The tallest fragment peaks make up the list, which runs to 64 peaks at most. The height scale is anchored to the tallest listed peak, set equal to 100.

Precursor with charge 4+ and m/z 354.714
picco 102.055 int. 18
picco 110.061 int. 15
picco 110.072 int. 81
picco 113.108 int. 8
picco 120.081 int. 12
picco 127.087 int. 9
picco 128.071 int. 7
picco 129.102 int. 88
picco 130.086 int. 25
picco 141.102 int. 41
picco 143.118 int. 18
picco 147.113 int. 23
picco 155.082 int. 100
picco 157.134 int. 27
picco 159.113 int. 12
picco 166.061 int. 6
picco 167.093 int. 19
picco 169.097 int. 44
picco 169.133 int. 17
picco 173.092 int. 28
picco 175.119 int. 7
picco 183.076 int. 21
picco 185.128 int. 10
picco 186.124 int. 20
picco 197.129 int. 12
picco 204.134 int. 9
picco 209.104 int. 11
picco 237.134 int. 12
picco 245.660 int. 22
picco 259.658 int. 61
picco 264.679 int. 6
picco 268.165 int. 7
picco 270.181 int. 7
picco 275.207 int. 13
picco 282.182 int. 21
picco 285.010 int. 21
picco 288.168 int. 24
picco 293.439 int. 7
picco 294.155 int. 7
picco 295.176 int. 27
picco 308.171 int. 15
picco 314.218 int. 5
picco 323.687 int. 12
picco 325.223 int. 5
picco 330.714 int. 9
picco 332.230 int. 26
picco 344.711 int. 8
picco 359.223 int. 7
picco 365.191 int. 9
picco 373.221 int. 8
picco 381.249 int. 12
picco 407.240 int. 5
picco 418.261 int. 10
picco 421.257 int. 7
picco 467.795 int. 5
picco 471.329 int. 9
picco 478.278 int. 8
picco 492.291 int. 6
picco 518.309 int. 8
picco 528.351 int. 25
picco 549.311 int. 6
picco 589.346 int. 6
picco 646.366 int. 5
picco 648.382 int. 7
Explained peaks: 147.11 -> y1; 332.23 -> y2; 528.35 -> y4; 264.68 -> y4²⁺; 418.26 -> y7²⁺; 467.80 -> y8²⁺; 129.10 -> y1-H2O; 130.09 -> y1-NH3; 314.22 -> y2-H2O; 183.08 -> b2-H2O; 102.06 -> a1; 173.09 -> a2; 268.17 -> internal-AVP; 282.18 -> internal-PAI; 308.17 -> internal-VHA; 381.25 -> internal-PAIV; 407.24 -> internal-VHAV; 421.26 -> internal-AIVH; 518.31 -> internal-PAIVH; 589.35 -> internal-PAIVHA; 110.07 -> Imm-H
Ranked matches:
1. EAPAIVHAVPVK(cam)K	likely

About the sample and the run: Protease for the digest: trypsin. Fragmentation mode: HCD.